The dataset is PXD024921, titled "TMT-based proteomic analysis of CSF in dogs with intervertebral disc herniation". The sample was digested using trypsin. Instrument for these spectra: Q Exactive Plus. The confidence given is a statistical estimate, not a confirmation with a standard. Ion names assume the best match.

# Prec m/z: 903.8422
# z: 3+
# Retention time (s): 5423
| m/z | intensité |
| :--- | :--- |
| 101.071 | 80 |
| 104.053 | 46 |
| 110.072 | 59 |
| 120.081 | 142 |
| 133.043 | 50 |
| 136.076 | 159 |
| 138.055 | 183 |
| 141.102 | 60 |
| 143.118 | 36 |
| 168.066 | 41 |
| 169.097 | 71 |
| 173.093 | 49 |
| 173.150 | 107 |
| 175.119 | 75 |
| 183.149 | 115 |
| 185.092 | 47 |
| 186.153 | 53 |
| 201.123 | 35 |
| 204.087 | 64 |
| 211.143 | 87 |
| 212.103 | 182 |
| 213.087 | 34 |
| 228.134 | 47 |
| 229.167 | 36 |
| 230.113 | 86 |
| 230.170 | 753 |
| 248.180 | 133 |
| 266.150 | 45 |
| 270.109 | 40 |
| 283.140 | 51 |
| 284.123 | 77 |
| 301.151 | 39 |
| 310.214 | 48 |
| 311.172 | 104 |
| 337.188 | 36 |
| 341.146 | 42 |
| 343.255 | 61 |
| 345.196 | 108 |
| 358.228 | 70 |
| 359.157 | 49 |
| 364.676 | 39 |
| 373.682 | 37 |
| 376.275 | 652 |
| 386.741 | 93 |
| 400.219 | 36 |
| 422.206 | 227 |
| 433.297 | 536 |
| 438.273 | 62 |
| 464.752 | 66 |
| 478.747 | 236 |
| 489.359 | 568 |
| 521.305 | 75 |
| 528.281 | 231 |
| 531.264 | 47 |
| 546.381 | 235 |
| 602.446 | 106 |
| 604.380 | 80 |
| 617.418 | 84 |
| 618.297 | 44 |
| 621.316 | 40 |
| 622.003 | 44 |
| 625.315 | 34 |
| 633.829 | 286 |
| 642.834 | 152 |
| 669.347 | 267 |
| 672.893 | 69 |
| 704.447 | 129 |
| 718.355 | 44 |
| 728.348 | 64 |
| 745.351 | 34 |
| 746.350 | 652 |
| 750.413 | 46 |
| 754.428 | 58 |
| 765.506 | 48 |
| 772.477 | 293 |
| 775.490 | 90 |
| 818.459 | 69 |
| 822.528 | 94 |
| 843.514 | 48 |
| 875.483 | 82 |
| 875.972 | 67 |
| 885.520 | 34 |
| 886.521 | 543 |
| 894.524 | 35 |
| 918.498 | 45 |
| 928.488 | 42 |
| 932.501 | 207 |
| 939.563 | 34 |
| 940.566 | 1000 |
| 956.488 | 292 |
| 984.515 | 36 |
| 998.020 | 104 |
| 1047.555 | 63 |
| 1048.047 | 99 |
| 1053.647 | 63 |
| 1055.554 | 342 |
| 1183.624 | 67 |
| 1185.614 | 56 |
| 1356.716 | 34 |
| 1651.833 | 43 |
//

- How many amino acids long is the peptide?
  22 residues in total.

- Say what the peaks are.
  y1 +K[+229.1629] = 376.275; y2 +L = 489.359; y3 +D = 604.380; y5 +PA = 772.477; y5²⁺ = 386.741; y6 +A = 843.514; y7 +P = 940.566; y8 +I = 1053.647; b1 +[+229.1629]-N[+0.9840] = 345.196; b3 +GE = 531.264; b4 +S = 618.297; b5 +Q = 746.350; b7 +PL = 956.488; b8 +V = 1055.554; b9 +Q = 1183.624; b5-H2O = 728.348; a5 = 718.355; a7 = 928.488; internal-PAP = 266.150; internal-QTA-H2O = 283.140; internal-PAD = 284.123; internal-QTA = 301.151; internal-PLV = 310.214; internal-PAPA = 337.188; internal-VQTA = 400.219; internal-QPLV = 438.273; Imm-Q = 101.071; whole tag = 230.170

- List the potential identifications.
  [+229.1629]-N[+0.9840]GESQPLVQTAVTTIPAPADLK[+229.1629]
Estimated probability: 0.99

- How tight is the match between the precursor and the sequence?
  A theoretical m/z of 903.8407 puts the error at +1.7 ppm.